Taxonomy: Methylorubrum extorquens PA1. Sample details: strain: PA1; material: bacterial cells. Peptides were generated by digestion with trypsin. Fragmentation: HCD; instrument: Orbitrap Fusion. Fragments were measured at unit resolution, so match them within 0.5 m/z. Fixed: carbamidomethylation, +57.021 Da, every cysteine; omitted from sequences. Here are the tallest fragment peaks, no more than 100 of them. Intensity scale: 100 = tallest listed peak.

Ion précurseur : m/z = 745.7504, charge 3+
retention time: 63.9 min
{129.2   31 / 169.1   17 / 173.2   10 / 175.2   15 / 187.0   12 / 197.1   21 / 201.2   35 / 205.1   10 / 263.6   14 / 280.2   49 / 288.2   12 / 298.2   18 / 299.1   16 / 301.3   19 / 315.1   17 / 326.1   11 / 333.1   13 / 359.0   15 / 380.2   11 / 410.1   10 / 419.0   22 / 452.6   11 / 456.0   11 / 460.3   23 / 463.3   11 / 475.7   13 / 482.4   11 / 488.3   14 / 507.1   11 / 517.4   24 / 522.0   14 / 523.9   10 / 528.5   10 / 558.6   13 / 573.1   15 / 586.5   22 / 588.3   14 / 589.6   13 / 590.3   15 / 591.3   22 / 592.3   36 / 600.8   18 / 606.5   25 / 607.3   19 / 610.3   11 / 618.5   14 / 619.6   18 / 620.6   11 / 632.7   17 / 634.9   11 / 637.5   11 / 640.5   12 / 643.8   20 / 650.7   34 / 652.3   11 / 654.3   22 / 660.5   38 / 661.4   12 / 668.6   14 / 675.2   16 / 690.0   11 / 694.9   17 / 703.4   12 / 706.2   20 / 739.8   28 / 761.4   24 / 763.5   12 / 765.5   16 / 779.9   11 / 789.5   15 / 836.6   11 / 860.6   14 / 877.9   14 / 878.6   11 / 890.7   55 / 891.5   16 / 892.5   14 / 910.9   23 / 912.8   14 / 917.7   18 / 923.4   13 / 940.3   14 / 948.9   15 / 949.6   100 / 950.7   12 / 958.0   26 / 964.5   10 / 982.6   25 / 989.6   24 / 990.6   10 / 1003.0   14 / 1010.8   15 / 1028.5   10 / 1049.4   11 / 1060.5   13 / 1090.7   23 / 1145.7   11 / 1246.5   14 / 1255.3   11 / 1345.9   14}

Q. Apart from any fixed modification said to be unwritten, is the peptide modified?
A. No modification to report.

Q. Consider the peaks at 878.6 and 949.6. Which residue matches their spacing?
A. With a residue mass of 71.0, alanine (A) matches the gap of 71.0.

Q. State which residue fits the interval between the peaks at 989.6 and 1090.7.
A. Observed 101.1, residue mass 101.0, matched to threonine (T).

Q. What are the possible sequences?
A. LLAHATLTGAPVTVETAETAIR
Estimated probability: 0.99

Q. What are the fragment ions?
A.
175.2 y(1)
288.2 y(2)
460.3 y(4)
660.5 y(6)
761.4 y(7)
989.6 y(9)
1090.7 y(10)
643.8 y(12) 2+
298.2 b(3)
878.6 b(9)
949.6 b(10)
523.9 b(11) 2+
1145.7 b(12)
1345.9 b(14)
280.2 b(3)-H2O
488.3 b(5)-H2O
661.4 y(6) isotope
950.7 b(10) isotope
990.6 y(9) isotope